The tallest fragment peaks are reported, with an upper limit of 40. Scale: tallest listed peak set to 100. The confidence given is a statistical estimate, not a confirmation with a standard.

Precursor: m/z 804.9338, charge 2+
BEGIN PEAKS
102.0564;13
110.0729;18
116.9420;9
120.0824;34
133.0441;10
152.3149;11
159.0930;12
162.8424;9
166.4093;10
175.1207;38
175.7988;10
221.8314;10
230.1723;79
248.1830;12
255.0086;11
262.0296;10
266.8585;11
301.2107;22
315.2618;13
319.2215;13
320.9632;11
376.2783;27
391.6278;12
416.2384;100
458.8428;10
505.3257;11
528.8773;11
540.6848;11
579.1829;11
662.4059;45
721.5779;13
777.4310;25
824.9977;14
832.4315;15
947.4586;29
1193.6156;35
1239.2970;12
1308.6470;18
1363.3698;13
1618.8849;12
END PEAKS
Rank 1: (tmt)-ADSLTDDINFLR
Probability: 0.90
Modifications: a TMT 6/10/11-plex tag on the N-terminus
Monoisotopic mass: 1607.8358 Da
Precursor mass error: +10.7 ppm
Share of listed intensity explained: 56%
Bonds covered: 5 of 11
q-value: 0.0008
From protein: Keratin, type II cytoskeletal 6A (Krt6a, P50446)
Neutral mass: 1607.853 Da
Annotation: immonium F at 120.08, y1 at 175.12, intact tag at 230.17, b1 at 301.21, b2 at 416.24, y5 at 662.41, y6 at 777.43, b6 at 832.43, b7 at 947.46, y10 at 1193.62, y11 at 1308.65

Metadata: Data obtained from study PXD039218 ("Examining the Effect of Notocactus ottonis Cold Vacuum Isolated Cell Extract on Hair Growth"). Digestion enzyme: trypsin. Peptides were fragmented with HCD and the spectra were recorded on Q Exactive.